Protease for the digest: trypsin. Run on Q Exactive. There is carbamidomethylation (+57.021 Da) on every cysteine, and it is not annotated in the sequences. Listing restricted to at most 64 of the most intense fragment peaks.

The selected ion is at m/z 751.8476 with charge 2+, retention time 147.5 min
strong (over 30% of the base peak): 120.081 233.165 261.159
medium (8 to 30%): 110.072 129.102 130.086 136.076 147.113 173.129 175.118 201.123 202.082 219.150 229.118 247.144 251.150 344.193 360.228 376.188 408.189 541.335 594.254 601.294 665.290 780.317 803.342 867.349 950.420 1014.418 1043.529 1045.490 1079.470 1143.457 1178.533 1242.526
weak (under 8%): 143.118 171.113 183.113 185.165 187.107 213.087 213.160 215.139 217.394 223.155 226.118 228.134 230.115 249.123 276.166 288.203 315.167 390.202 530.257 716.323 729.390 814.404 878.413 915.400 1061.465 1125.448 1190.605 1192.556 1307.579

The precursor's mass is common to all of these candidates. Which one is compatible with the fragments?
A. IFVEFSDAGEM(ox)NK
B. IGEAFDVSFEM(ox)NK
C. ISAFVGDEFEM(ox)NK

Answer: A

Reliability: 99%
Assigned peaks: F immonium at 120.081, y1-H2O at 129.102, y1-NH3 at 130.086, y1 at 147.113, VE-CO internal at 201.123, FV-CO internal at 219.150, VE internal at 229.118, a2 at 233.165, FV internal at 247.144, b2 at 261.159, y3-CH4SO at 344.193, b3 at 360.228, FVE internal at 376.188, y3 at 408.189, y5-CH4SO at 530.257, y5 at 594.254, y6-CH4SO at 601.294, y6 at 665.290, y7-CH4SO at 716.323, y7 at 780.317, y8 at 867.349, y9-CH4SO at 950.420, y9 at 1014.418, y10-H2O at 1125.448, y10 at 1143.457, y11-CH4SO at 1178.533, b11 at 1242.526